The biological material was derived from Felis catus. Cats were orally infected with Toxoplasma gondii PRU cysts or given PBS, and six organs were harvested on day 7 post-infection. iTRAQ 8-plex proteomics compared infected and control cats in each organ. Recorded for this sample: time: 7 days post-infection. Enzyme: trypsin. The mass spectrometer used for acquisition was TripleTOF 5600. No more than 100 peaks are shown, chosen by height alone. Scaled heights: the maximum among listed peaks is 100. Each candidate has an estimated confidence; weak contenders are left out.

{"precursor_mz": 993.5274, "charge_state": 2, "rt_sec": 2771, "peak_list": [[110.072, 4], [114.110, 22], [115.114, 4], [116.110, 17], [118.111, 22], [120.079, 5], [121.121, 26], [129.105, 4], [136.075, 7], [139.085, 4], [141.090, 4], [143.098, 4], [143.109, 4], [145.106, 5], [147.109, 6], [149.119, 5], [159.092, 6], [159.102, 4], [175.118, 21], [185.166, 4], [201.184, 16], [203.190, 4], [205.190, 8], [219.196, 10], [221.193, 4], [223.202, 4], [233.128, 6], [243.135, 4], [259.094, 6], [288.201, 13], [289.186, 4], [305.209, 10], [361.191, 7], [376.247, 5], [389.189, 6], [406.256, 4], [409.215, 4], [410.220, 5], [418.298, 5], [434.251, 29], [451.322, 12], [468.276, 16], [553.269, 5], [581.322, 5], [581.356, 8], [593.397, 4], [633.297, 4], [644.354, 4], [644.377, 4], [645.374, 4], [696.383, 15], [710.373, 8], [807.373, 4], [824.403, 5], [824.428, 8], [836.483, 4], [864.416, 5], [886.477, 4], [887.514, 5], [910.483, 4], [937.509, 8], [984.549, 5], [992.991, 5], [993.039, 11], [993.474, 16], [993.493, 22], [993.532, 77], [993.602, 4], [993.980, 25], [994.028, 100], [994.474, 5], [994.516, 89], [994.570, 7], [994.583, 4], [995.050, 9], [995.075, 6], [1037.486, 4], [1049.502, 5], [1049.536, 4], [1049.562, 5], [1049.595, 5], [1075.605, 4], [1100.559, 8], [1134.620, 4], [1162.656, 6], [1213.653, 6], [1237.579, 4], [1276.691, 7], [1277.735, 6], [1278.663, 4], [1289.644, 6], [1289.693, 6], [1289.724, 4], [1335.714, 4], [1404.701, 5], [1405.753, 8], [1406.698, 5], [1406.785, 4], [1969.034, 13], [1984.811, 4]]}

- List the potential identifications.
  1. (itraq8)-EFENLYIENLELR, 99%

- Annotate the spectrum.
  114.11 -> tag reporter, 115.11 -> tag reporter, 116.11 -> tag reporter, 118.11 -> tag reporter, 121.12 -> tag reporter, 136.08 -> immonium Y, 175.12 -> y1, 288.20 -> y2, 406.26 -> a1, 434.25 -> b1, 581.32 -> b2, 644.38 -> y5, 710.37 -> b3, 807.37 -> b4-NH3, 824.40 -> b4, 937.51 -> b5, 993.53 -> p(2+), 994.03 -> p(2+) isotope, 1049.56 -> y8, 1100.56 -> b6, 1162.66 -> y9, 1213.65 -> b7, 1276.69 -> y10, 1405.75 -> y11